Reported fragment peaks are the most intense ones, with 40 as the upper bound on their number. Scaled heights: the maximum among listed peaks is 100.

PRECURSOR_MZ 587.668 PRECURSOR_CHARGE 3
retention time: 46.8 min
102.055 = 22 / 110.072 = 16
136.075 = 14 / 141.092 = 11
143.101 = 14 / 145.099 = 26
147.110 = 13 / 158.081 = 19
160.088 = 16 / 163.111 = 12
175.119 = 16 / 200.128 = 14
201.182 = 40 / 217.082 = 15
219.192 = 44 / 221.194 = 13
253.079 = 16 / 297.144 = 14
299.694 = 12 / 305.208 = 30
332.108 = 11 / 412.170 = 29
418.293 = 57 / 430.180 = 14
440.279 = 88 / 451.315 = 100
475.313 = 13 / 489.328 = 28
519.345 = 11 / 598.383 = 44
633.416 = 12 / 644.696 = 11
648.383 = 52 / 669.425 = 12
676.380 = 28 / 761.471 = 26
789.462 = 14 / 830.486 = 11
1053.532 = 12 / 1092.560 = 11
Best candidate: [iTRAQ8plex]-ITELSEDAFK[iTRAQ8plex]
Match confidence: 99%
Modified residues: an iTRAQ 8-plex tag on the N-terminus and an iTRAQ 8-plex tag on K10
Chemical formula: C65[13C]14H129N17[15N]2O25
Matched intensity: 42%
Backbone bonds with an ion: 7 of 9
Annotation:
102.055 = 22 = imm(E) / 110.072 = 16 = n/a
136.075 = 14 = n/a / 141.092 = 11 = n/a
143.101 = 14 = n/a / 145.099 = 26 = n/a
147.110 = 13 = n/a / 158.081 = 19 = n/a
160.088 = 16 = n/a / 163.111 = 12 = n/a
175.119 = 16 = n/a / 200.128 = 14 = n/a
201.182 = 40 = n/a / 217.082 = 15 = n/a
219.192 = 44 = n/a / 221.194 = 13 = n/a
253.079 = 16 = n/a / 297.144 = 14 = n/a
299.694 = 12 = y2^2+ / 305.208 = 30 = intact tag
332.108 = 11 = internal SED / 412.170 = 29 = n/a
418.293 = 57 = b1 / 430.180 = 14 = n/a
440.279 = 88 = n/a / 451.315 = 100 = y1
475.313 = 13 = n/a / 489.328 = 28 = n/a
519.345 = 11 = b2 / 598.383 = 44 = y2
633.416 = 12 = n/a / 644.696 = 11 = n/a
648.383 = 52 = b3 / 669.425 = 12 = y3
676.380 = 28 = n/a / 761.471 = 26 = b4
789.462 = 14 = n/a / 830.486 = 11 = b5-18
1053.532 = 12 = n/a / 1092.560 = 11 = b7

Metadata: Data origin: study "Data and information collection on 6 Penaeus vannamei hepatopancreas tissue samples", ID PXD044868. This one is from Penaeus vannamei. Sample details: material: hepatopancreas; treatment: white spot syndrome virus infection; time: 12 h post infection. Enzyme: trypsin. The mass spectrometer was Q Exactive HF.